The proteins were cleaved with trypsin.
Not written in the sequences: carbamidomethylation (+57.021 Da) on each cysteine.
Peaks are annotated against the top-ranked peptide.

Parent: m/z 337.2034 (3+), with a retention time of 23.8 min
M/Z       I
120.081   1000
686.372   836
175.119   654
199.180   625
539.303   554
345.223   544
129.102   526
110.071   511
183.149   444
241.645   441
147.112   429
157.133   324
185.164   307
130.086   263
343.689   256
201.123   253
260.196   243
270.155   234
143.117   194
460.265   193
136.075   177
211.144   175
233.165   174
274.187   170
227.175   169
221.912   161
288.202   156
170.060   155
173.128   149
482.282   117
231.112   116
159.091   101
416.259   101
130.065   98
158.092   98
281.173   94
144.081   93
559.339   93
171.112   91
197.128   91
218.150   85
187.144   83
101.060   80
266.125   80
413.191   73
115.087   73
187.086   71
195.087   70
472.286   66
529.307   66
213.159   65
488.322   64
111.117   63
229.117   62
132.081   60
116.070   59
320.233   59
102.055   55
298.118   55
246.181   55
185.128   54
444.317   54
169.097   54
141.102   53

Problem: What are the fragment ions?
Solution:
110.071 → imm. H
120.081 → imm. F
143.117 → int(AV-CO)
158.092 → y1-NH3
171.112 → int(AV)
175.119 → y1
183.149 → a2
195.087 → int(GH)
199.180 → int(LI-CO)
211.144 → b2
227.175 → int(LI)
241.645 → y4^2
266.125 → int(GHA)
270.155 → y5^2
274.187 → y2
343.689 → y6^2
345.223 → y3
413.191 → int(FGHA)
482.282 → y4
539.303 → y5
686.372 → y6

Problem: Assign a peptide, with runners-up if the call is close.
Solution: PLIFGHAVR [0.99]

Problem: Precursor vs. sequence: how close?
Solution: From the calculated m/z, 337.2029, an error of +1.5 ppm follows.

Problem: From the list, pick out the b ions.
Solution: b2.

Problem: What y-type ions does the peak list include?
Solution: y1, y2, y3, y4, y5 and y6.